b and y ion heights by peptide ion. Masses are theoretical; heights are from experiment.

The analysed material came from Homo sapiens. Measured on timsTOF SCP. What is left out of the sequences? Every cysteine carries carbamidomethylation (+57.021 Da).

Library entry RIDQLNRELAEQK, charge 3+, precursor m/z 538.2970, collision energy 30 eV
270.192 93 b(2)
275.171 215 y(2)
385.219 302 b(3)
448.757 107 b(7)^2
475.251 70 y(4)
513.278 326 b(4)
569.820 191 b(9)^2
588.335 112 y(5)
605.339 367 b(10)^2
614.836 114 y(10)^2
626.362 118 b(5)
669.860 999 b(11)^2
672.349 59 y(11)^2
717.378 64 y(6)
728.891 74 y(12)^2
733.889 534 b(12)^2
740.405 96 b(6)

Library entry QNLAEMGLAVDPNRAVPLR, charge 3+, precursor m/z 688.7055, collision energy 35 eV
243.109 427 b(2)
356.193 427 b(3)
385.256 666 y(3)
427.230 538 b(4)
461.783 999 y(8)^2
519.296 748 y(9)^2
556.273 280 b(5)
568.830 637 y(10)^2
604.349 742 y(11)^2
660.891 759 y(12)^2
687.313 432 b(6)
689.402 683 y(13)^2
744.334 461 b(7)
754.922 619 y(14)^2
819.443 491 y(15)^2
854.962 549 y(16)^2
911.504 584 y(17)^2

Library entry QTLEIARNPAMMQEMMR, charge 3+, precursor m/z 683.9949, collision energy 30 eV
230.114 928 b(2)
437.200 478 y(3)
478.695 799 y(7)^2
547.801 999 b(10)^2
562.740 657 y(9)^2
566.242 86 y(4)
585.324 321 b(5)
694.301 892 y(5)
697.812 728 y(11)^2
789.872 935 y(13)^2
825.342 314 y(6)
854.393 407 y(14)^2
910.936 649 y(15)^2
926.505 414 b(8)
956.382 578 y(7)
961.459 521 y(16)^2

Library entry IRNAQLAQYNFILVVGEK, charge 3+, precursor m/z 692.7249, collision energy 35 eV
333.177 414 y(3)
432.245 584 y(4)
455.272 777 b(4)
509.800 999 y(9)^2
531.314 548 y(5)
583.331 407 b(5)
591.332 562 y(10)^2
644.398 577 y(6)
696.415 281 b(6)
747.422 392 y(13)^2
757.482 481 y(7)
767.452 592 b(7)
773.430 814 b(13)^2
895.511 637 b(8)